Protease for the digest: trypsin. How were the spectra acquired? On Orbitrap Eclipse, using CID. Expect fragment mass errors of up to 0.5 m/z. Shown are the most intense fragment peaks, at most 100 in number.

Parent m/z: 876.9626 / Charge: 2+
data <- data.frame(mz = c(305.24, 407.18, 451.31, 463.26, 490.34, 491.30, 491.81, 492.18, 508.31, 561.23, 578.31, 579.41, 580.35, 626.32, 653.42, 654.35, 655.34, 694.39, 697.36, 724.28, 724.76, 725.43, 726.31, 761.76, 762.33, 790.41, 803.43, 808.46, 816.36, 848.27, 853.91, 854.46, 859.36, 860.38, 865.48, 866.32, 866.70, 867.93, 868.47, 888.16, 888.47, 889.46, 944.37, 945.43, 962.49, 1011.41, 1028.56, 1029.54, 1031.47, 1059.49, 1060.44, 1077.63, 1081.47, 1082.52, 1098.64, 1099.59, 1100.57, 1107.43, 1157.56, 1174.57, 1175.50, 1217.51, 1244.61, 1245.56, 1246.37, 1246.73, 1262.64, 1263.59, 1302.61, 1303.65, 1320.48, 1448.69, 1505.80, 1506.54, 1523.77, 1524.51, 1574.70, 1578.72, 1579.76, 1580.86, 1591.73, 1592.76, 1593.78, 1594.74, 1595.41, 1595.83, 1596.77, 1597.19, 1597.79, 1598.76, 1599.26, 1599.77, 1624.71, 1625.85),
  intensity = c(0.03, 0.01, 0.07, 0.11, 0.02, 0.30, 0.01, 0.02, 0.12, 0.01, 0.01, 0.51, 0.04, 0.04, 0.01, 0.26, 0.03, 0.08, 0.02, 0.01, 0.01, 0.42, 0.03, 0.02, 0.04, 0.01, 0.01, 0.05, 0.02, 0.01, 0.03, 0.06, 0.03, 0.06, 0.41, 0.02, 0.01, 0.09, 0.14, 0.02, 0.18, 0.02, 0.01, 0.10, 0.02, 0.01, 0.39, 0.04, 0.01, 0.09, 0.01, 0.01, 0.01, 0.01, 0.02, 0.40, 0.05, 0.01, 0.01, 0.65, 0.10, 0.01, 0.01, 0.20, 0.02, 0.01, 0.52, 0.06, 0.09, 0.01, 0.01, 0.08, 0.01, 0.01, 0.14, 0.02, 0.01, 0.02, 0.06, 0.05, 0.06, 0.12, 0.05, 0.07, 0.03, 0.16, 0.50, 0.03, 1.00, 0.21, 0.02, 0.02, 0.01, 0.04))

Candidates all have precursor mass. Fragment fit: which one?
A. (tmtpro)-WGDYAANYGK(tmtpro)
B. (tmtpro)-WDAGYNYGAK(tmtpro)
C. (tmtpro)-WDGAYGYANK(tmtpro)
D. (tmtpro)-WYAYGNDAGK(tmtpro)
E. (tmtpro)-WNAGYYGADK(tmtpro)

D
Matching b and y ions: 7 for A, 7 for B, 4 for C, 18 for D and 7 for E.

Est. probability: 0.99
Peak labels:
451.31,y1
463.26,a1
490.34,y2-H2O
491.30,b1
508.31,y2
579.41,y3
580.35,y3 iso1
626.32,a2
654.35,b2
655.34,b2 iso1
694.39,y4
725.43,b3
726.31,b3 iso1
808.46,y5
860.38,a4
865.48,y6
866.32,y6 iso1
867.93,precursor-H2O^2
888.47,b4
889.46,b4 iso1
945.43,b5
1028.56,y7
1029.54,y7 iso1
1059.49,b6
1060.44,b6 iso1
1099.59,y8
1100.57,y8 iso1
1174.57,b7
1175.50,b7 iso1
1245.56,b8
1246.37,b8 iso1
1262.64,y9
1263.59,y9 iso1
1302.61,b9
1303.65,b9 iso1